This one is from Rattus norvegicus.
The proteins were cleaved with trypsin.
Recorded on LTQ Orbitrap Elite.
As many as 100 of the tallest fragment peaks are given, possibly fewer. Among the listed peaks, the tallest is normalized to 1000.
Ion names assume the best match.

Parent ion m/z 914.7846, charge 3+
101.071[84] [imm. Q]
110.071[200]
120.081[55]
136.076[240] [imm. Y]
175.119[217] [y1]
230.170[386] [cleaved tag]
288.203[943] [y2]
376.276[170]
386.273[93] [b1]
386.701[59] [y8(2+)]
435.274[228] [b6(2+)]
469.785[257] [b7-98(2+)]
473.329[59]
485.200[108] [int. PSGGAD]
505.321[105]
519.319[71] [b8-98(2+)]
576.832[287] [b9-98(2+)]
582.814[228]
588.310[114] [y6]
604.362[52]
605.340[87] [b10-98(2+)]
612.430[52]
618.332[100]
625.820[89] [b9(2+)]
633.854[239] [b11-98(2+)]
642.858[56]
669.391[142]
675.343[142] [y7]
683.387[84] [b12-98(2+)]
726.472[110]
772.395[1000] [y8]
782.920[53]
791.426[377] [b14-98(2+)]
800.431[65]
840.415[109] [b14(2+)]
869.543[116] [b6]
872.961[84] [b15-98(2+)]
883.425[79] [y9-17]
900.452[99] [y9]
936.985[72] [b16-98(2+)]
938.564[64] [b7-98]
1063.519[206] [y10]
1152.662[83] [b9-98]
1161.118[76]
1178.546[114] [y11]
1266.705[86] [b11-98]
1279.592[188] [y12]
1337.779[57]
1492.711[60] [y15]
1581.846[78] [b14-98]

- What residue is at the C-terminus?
  It is arginine (R).

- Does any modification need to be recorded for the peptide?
  Yes. Mods: a TMT 6/10/11-plex tag on the N-terminus and phosphorylation on S7.

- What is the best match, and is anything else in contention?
  (tmt)-RVVLGDS(ph)VDGGVTDYQPSGGADIR (0.99)